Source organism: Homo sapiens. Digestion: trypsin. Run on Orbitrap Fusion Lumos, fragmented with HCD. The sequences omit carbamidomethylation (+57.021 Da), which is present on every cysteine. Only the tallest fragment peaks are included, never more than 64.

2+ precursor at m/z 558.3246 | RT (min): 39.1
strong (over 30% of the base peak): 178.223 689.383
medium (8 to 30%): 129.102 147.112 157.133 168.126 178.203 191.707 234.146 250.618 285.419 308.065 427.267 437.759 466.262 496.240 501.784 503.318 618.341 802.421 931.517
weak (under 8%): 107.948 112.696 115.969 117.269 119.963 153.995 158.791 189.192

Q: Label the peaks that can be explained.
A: y1 +K at 147.11, y2 +S at 234.15, y5 +GIV at 503.32, y6 +D at 618.34, y7 +A at 689.38, y8 +K(+114.04) at 931.52, y8^2 at 466.26, y9^2 +A at 501.78, b3 +LAK(+114.04) at 427.27, y1-H2O at 129.10, a2 at 157.13

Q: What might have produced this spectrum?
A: {"LAK(+114.04)ADGIVSK": "very high"}

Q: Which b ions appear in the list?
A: b3.